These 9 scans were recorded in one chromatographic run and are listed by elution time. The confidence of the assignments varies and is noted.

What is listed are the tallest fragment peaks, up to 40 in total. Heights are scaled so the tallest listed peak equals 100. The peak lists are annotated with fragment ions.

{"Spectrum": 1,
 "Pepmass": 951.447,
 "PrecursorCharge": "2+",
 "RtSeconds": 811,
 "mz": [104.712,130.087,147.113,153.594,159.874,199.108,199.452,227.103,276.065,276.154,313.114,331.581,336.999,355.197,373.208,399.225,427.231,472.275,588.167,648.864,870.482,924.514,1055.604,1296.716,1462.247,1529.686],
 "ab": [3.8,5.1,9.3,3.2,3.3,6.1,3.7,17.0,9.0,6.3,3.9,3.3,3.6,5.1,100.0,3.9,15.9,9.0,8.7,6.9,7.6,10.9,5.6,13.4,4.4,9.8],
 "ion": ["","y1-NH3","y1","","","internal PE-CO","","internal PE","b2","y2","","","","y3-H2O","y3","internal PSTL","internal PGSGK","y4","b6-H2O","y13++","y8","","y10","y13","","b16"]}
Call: C[Carbamidomethyl]DEGGSPGSGKPSTLVPEK [probable, 90%]
Monoisotopic mass: 1900.8837 Da | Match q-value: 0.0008 | From protein: Uncharacterized protein (H312_01580, A0A059F186) | Position in protein: 30-48 | Order taken from the database: C1-D2, E3-S6, P7-S9, G10-K11, P12-L15

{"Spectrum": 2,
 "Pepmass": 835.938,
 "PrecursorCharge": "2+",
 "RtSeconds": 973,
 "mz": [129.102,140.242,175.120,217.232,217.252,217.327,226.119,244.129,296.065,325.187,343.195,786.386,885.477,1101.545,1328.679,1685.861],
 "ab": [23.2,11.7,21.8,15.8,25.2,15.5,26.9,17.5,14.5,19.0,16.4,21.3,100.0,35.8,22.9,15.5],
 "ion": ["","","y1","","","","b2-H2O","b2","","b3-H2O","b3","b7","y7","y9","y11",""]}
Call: DKVNITDPEELNKR [probable, 90%]
Monoisotopic mass: 1669.8635 Da | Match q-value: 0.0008 | From protein: Tr-type G domain-containing protein (H312_02492, A0A059EYL3) | Position in protein: 401-414 | Order taken from the database: D1-K2, N4-I5, T6-D7, P8-K13

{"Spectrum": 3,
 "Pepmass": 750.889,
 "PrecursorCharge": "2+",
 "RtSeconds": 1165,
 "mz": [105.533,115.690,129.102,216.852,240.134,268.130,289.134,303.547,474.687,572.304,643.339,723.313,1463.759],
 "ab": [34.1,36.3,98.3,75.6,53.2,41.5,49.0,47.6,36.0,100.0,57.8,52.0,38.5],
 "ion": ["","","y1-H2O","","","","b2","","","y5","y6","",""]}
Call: C[Carbamidomethyl]KDEVLLAPDVNK [probable, 90%]
Monoisotopic mass: 1499.7654 Da | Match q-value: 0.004 | From protein: Ribosomal protein L31e (H312_03383, A0A059EWE0) | Position in protein: 48-60 | Order taken from the database: C1-K2, D3-L7, P9-K13

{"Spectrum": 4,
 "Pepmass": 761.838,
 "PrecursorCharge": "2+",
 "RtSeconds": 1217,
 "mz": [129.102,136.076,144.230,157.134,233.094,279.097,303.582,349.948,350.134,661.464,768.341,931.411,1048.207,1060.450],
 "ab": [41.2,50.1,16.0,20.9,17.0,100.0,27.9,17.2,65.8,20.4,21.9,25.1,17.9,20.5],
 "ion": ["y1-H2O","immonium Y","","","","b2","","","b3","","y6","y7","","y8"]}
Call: YDAIEYTNNEYK [probable, 90%]
Monoisotopic mass: 1521.6624 Da | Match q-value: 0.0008 | From protein: Aminopeptidase (H312_00581, A0A059F3S8) | Position in protein: 172-183 | Order taken from the database: Y1-D2, T7-K12

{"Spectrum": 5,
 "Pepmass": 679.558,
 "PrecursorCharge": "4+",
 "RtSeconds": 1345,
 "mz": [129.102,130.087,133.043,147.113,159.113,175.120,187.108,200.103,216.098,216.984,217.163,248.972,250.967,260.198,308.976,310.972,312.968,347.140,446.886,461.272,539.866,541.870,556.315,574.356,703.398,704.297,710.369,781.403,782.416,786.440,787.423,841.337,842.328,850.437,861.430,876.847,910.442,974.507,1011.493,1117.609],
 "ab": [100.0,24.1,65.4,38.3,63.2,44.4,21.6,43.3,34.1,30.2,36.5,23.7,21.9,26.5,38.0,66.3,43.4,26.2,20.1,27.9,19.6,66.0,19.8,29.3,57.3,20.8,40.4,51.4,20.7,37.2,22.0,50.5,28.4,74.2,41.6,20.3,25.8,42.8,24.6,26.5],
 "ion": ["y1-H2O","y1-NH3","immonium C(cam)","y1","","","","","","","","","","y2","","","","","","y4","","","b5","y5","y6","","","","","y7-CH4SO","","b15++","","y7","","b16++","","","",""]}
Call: KAQVEGEKDM[Oxidation]C[Carbamidomethyl]GGC[Carbamidomethyl]DALM[Oxidation]ELNSLK [probable, 90%]
Monoisotopic mass: 2714.2020 Da | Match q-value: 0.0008 | From protein: Polar tube protein 2 (H312_03393, A0A059EWU7) | Position in protein: 256-279 | Order taken from the database: K1-E5, G6-D15, N21-S22

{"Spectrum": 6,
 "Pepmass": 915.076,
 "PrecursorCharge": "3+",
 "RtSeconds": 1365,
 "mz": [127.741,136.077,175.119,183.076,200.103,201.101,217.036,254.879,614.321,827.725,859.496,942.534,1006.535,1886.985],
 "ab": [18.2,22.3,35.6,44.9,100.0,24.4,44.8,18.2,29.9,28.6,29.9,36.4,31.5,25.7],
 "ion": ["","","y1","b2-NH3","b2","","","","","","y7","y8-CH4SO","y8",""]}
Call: AQVEGEKDM[Oxidation]C[Carbamidomethyl]GGC[Carbamidomethyl]DALM[Oxidation]ELNSLKR [uncertain, 60%]

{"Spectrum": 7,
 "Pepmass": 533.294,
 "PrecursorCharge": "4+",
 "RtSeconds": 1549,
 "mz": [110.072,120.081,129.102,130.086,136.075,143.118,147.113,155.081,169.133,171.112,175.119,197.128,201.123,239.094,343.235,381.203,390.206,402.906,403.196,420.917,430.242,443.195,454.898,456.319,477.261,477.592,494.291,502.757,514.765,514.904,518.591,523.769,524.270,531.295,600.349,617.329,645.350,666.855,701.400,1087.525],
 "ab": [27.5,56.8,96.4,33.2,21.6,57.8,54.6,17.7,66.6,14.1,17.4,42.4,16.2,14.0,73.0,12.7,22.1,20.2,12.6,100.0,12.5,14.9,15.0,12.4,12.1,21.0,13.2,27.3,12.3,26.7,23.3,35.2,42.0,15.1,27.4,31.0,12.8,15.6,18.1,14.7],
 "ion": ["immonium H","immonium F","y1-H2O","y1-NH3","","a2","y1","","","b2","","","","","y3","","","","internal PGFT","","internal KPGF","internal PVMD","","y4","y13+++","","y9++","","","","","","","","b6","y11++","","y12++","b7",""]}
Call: GIKPGFTPVMDLGSHHIPVK [probable, 90%]
Monoisotopic mass: 2129.1456 Da | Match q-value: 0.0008 | From protein: Tr-type G domain-containing protein (H312_02492, A0A059EYL3) | Position in protein: 370-389 | Order taken from the database: G1-I2, K3-F6, M10-D11, L12-H16, P18-V19

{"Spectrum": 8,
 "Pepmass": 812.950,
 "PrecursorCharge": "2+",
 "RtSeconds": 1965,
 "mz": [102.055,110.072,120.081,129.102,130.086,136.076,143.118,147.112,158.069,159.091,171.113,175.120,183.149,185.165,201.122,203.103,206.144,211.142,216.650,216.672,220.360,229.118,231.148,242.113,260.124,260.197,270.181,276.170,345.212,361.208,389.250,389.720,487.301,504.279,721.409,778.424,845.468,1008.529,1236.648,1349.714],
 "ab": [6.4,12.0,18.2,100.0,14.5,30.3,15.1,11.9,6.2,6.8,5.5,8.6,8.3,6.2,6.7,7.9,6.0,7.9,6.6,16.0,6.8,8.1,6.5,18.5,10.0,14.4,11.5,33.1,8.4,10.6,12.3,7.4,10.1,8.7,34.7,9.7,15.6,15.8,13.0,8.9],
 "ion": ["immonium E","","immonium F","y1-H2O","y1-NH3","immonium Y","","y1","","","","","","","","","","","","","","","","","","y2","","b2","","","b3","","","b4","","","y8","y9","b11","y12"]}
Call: FKIDLYGSNVVEIK [secure, 99%]
Monoisotopic mass: 1623.8872 Da | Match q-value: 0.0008 | From protein: Polar tube protein 2 (H312_03393, A0A059EWU7) | Position in protein: 173-186 | Order taken from the database: F1-K2, G7-V11

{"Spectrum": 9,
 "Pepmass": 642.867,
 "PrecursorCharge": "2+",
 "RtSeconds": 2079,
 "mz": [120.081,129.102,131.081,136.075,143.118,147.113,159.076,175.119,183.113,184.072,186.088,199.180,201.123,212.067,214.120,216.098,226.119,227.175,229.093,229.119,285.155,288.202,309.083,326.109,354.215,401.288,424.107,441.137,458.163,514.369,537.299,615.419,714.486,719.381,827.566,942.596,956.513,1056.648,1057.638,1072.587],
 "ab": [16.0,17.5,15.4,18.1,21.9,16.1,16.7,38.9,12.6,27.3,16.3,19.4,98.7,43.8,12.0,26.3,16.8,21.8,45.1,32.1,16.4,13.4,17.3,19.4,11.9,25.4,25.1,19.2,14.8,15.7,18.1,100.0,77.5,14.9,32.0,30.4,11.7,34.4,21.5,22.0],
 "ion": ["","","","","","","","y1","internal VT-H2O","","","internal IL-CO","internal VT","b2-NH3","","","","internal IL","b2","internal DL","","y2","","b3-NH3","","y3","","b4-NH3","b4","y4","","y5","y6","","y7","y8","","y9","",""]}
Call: NNNDLVTILIR [secure, 99%]
Monoisotopic mass: 1283.7197 Da | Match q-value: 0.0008 | From protein: T-complex protein 1, epsilon subunit (H312_01045, A0A059F2H0) | Position in protein: 366-376 | Order taken from the database: none

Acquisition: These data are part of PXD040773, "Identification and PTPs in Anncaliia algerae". Organism: Anncaliia algerae. The study sought new polar tube proteins of the microsporidian Anncaliia algerae. Polar tubes were purified from germinated spores, and their proteins were extracted in three ways (total extract, SDS extract, and sequential SDS then DTT extract) and identified by LC-MS/MS. enzyme=trypsin. Recorded with HCD fragmentation (instrument: Q Exactive HF).